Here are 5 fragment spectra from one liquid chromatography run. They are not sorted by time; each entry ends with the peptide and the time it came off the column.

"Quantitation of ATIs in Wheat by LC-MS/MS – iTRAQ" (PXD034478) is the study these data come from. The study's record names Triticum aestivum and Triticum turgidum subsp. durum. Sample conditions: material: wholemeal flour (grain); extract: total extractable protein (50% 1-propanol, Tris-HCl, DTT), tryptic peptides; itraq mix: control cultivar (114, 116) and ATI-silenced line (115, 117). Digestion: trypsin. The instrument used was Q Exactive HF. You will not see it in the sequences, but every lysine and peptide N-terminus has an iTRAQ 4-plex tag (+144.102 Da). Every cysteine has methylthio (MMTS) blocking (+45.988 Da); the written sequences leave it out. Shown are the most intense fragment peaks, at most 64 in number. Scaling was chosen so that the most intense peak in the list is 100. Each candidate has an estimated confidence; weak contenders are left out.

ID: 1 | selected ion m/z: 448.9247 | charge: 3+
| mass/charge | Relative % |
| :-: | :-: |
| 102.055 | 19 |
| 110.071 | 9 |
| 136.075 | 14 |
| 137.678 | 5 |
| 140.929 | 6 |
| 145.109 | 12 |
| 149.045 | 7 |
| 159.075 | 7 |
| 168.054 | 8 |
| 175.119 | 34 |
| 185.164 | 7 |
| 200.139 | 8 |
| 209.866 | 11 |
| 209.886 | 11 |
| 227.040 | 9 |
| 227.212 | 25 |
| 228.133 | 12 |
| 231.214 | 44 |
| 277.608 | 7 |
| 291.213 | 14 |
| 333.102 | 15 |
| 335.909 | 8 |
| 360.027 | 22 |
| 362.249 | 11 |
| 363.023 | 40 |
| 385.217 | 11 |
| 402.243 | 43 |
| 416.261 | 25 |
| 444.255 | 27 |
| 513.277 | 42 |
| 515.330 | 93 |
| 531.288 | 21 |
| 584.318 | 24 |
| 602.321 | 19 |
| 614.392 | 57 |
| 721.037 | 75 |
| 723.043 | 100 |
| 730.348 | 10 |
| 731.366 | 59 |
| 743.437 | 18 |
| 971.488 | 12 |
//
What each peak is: [(102.055, "imm(E)"), (145.109, "intact tag"), (159.075, "SA internal"), (175.119, "y1"), (200.139, "IN-28 internal"), (228.133, "IN internal"), (385.217, "y3-17"), (402.243, "y3"), (416.261, "a3"), (444.255, "b3"), (513.277, "b4-18"), (515.330, "y4"), (531.288, "b4"), (584.318, "b5-18"), (602.321, "b5"), (614.392, "y5"), (731.366, "b6"), (743.437, "y6")]
Hits:
1) EGISAEVINLR (prob. 0.99)
RT: 42.0 min

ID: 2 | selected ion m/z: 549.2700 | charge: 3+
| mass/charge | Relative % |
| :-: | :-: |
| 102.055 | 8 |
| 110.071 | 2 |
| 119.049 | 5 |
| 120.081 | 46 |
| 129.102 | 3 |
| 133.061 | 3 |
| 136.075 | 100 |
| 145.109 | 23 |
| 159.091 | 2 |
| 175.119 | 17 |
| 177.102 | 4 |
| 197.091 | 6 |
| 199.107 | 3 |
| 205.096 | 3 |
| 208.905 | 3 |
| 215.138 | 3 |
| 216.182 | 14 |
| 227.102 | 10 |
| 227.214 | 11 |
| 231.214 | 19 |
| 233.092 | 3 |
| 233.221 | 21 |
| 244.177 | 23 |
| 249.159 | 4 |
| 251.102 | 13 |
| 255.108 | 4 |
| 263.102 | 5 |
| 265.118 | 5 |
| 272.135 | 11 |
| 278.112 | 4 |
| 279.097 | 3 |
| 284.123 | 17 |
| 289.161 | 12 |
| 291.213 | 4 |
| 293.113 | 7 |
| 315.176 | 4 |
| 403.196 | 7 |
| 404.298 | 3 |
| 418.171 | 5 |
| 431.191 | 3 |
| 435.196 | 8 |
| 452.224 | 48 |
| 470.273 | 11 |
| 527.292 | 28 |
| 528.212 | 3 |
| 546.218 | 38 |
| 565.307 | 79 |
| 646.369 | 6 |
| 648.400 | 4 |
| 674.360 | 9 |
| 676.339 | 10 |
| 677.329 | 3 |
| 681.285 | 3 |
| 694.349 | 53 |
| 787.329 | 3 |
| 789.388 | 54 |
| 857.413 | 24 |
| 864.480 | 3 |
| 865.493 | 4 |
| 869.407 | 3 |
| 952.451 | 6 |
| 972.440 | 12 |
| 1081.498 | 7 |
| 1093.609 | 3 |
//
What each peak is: [(102.055, "imm(E)"), (120.081, "imm(F)"), (136.075, "imm(Y)"), (145.109, "intact tag"), (175.119, "y1"), (177.102, "GF-28 internal"), (199.107, "PE-28 internal"), (205.096, "GF internal"), (216.182, "a1"), (227.102, "PE internal"), (244.177, "b1"), (251.102, "DY-28 internal"), (263.102, "FD internal"), (265.118, "YE-28 internal"), (272.135, "y2-17"), (278.112, "YN internal"), (279.097, "DY internal"), (284.123, "PEG internal"), (289.161, "y2"), (293.113, "YE internal"), (431.191, "PEGF internal"), (435.196, "y3-17"), (452.224, "y3"), (470.273, "b3"), (527.292, "b4"), (546.218, "PEGFD internal"), (565.307, "y4"), (646.369, "a5"), (674.360, "b5"), (676.339, "y5-18"), (677.329, "y5-17"), (694.349, "y5"), (789.388, "b6"), (857.413, "y6"), (952.451, "b7"), (972.440, "y7"), (1081.498, "b8")]
Hits:
1) VPEGFDYELYNR (prob. 0.99)
RT: 50.0 min

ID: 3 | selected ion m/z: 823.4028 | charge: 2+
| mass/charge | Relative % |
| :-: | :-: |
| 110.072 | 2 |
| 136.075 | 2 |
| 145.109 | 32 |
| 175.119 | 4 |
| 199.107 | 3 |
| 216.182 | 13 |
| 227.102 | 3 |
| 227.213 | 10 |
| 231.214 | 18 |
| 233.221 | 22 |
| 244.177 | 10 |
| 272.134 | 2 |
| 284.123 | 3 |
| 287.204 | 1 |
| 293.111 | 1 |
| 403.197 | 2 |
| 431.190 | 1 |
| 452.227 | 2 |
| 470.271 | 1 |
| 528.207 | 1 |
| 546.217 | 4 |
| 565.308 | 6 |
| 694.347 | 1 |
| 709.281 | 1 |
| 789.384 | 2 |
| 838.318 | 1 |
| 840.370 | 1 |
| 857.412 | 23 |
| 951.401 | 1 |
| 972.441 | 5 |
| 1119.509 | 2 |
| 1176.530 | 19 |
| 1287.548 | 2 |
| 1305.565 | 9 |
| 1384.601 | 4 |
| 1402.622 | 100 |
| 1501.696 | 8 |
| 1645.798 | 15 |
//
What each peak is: [(136.075, "imm(Y)"), (145.109, "intact tag"), (175.119, "y1"), (199.107, "PE-28 internal"), (216.182, "a1"), (227.102, "PE internal"), (244.177, "b1"), (272.134, "y2-17"), (284.123, "PEG internal"), (293.111, "YE internal"), (431.190, "PEGF internal"), (452.227, "y3"), (470.271, "b3"), (546.217, "PEGFD internal"), (565.308, "y4"), (694.347, "y5"), (709.281, "PEGFDY internal"), (789.384, "b6"), (857.412, "y6"), (972.441, "y7"), (1119.509, "y8"), (1176.530, "y9"), (1305.565, "y10"), (1384.601, "y11-18"), (1402.622, "y11"), (1645.798, "p")]
Hits:
1) VPEGFDYELYNR (prob. 0.99)
RT: 50.3 min

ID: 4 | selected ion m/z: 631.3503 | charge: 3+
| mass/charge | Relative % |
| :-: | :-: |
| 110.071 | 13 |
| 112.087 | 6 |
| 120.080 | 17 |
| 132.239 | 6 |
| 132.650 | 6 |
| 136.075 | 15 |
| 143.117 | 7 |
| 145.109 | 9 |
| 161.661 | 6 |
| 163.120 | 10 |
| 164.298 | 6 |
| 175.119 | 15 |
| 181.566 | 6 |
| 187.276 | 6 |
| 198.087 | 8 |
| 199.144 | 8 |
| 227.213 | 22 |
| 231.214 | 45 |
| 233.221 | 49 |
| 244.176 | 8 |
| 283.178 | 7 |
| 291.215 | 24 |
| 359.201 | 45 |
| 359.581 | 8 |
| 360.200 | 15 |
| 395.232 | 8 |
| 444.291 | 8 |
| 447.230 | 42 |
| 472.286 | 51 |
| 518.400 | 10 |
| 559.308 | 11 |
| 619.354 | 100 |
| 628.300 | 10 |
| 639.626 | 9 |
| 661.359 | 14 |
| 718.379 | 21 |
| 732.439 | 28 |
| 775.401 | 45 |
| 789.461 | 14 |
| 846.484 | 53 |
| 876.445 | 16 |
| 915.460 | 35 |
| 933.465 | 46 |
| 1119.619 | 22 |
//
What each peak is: [(112.087, "imm(R-17)"), (120.080, "imm(F)"), (145.109, "intact tag"), (175.119, "y1"), (244.176, "b1"), (359.201, "b2"), (360.200, "y4"), (444.291, "a3"), (447.230, "y5"), (472.286, "b3"), (619.354, "b4"), (661.359, "y7"), (718.379, "y8"), (732.439, "b5"), (775.401, "y9"), (789.461, "b6"), (846.484, "b7"), (876.445, "y10"), (915.460, "y11-18"), (933.465, "y11")]
Hits:
1) VDIFIGGIGTGGTISGAGR (prob. 0.99)
RT: 63.1 min

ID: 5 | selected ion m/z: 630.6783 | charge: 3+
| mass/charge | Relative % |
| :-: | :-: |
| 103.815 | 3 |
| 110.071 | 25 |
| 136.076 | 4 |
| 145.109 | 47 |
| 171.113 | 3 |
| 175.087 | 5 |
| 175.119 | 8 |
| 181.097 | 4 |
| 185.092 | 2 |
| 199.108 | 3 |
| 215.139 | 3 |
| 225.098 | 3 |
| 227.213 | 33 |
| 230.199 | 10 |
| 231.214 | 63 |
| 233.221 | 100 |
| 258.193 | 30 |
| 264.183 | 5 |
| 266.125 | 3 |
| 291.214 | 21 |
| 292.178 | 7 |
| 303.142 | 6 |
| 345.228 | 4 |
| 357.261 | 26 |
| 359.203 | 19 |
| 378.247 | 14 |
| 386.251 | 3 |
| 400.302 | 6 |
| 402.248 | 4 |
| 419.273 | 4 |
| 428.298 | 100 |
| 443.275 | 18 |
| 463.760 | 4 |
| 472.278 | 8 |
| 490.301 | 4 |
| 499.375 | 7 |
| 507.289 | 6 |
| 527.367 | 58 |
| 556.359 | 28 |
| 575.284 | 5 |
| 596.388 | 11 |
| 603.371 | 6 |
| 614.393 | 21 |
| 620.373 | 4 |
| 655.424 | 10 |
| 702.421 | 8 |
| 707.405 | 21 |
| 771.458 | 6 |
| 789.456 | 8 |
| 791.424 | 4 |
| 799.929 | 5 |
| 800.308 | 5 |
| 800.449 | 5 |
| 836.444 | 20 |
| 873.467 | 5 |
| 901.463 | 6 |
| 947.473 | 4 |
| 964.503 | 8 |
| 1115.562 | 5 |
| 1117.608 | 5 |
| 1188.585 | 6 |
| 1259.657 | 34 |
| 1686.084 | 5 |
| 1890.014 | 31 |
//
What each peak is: [(110.071, "imm(H)"), (145.109, "intact tag"), (264.183, "a1"), (291.214, "y1"), (292.178, "b1"), (378.247, "y2"), (463.760, "b7^2"), (507.289, "y3"), (603.371, "b4"), (620.373, "y4"), (702.421, "b5"), (707.405, "y5"), (771.458, "b6-18"), (789.456, "b6"), (791.424, "y13-17^2"), (799.929, "y13^2"), (836.444, "y6"), (947.473, "y7-17"), (964.503, "y7"), (1188.585, "y9"), (1890.014, "p")]
Hits:
1) FPTLVSHQESLESK (prob. 0.99)
RT: 33.9 min